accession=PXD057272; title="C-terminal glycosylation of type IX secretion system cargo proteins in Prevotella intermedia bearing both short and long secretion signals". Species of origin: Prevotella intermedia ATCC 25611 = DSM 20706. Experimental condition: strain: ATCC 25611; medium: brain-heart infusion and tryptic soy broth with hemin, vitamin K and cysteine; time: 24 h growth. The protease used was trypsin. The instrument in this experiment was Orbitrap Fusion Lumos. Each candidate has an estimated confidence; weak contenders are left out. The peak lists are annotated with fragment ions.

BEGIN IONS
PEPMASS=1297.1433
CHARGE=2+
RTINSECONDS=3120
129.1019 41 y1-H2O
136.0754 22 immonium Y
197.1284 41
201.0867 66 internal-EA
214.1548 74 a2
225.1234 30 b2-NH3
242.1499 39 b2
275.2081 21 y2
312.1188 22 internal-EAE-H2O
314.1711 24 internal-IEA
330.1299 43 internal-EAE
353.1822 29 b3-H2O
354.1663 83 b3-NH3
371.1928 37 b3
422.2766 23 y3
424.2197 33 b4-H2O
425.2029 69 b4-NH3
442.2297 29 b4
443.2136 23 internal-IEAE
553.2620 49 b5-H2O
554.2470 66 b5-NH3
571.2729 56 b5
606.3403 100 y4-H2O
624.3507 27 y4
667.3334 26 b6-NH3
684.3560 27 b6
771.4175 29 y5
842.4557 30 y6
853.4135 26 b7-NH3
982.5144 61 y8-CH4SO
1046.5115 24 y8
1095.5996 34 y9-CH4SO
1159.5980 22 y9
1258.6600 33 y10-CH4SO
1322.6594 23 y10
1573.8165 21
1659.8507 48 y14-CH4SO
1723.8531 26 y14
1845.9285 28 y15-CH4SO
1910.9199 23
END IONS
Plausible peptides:
1. QIEAELWSSNLYLGM[Oxidation]AFW[Oxidation]FKK (uncertain, 45%)
2. QIEAEIWSSNLYLGM[Oxidation]AFW[Oxidation]FKK (uncertain, 45%)
Mass alone cannot separate the I and L versions.
Neutral mass: 2592.272 Da